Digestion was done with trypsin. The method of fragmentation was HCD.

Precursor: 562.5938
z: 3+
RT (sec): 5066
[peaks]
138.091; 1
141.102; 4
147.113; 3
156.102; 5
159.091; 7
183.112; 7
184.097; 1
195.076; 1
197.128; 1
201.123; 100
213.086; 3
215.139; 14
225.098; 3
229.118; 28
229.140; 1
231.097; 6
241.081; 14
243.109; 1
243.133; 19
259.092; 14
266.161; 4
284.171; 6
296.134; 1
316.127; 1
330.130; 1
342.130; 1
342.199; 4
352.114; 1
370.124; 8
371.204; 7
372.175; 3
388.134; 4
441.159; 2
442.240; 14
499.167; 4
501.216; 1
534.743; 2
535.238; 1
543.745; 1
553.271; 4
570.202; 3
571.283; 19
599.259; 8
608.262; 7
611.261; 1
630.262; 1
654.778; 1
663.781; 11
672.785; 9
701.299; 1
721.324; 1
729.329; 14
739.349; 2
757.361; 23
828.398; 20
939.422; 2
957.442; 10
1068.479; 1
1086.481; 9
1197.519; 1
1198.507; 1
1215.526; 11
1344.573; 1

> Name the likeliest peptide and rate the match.
DLLEEEEAWEASHK
Match probability: 0.99

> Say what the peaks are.
y1 = 147.113, immonium W = 159.091, a2 = 201.123, LE-28 internal = 215.139, SH internal = 225.098, b2 = 229.118, EE-28 internal = 231.097, EE-18 internal = 241.081, LE internal = 243.133, EE internal = 259.092, y2-18 = 266.161, y2 = 284.171, ASH internal = 296.134, WE internal = 316.127, EEA internal = 330.130, b3 = 342.199, EEE-18 internal = 370.124, y3 = 371.204, LEE internal = 372.175, EEE internal = 388.134, y4 = 442.240, LEEE internal = 501.216, y9-18^2 = 534.743, y9-17^2 = 535.238, y9^2 = 543.745, y5-18 = 553.271, y5 = 571.283, y10-18^2 = 599.259, y10^2 = 608.262, y11-18^2 = 663.781, y11^2 = 672.785, b6 = 729.329, y6-18 = 739.349, y6 = 757.361, y7 = 828.398, y8-18 = 939.422, y8 = 957.442, y9-18 = 1068.479, y9 = 1086.481, y10-18 = 1197.519, y10-17 = 1198.507, y10 = 1215.526, y11 = 1344.573

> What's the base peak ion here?
The signal at m/z 201.123 corresponds to a2, namely the first 2 residues (DL), charge 1+, minus CO.

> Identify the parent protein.
E3 ubiquitin-protein ligase RAD18 (RAD18, Q9NS91), residues 449 to 462.